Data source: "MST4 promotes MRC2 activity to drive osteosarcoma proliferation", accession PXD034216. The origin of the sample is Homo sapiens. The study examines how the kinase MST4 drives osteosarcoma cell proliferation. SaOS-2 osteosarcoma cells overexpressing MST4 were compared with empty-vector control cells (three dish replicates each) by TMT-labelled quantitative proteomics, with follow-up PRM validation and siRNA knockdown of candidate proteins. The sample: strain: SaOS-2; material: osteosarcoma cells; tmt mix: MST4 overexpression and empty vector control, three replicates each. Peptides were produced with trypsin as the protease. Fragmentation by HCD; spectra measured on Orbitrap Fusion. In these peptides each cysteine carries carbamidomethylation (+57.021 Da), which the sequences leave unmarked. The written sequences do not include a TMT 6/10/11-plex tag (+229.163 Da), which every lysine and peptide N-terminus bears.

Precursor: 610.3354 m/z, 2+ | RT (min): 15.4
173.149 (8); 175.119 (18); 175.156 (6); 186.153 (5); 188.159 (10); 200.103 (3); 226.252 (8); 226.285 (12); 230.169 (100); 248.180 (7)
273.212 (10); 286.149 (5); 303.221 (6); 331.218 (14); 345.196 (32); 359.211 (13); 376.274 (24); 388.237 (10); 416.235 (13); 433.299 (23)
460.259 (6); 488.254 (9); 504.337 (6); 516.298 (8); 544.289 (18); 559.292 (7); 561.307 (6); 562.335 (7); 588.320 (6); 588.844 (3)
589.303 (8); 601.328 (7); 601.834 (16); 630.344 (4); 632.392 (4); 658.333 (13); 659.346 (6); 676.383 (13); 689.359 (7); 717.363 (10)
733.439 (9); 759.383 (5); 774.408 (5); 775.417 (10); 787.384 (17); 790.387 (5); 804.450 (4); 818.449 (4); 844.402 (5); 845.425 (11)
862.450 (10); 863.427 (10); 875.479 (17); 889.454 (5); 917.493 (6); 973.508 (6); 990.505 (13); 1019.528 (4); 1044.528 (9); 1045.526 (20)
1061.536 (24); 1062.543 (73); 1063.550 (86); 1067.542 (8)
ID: DAQNEGK
P(correct): 99%
Not ruled out: -
Calculated mass: 1218.6610 Da
Precursor error: -3.9 ppm
Share of listed intensity explained: 40%
Bonds covered: 6 of 6
Protein: Inositol 1,4,5-trisphosphate-gated calcium channel ITPR2 (ITPR2, Q14571)
Location: 324-330
Protein's organism: Homo sapiens
Neutral mass: 1218.656 Da
Order not fixed by the main ion series: none
Assignments: 230.169 cleaved tag, 345.196 b1, 376.274 y1, 388.237 a2, 416.235 b2, 433.299 y2, 516.298 a3, 544.289 b3, 562.335 y3, 601.328 prec-H2O(2+), 601.834 prec-NH3(2+), 630.344 a4, 658.333 b4, 659.346 y4-NH3, 676.383 y4, 759.383 a5, 787.384 b5, 804.450 y5, 844.402 b6, 875.479 y6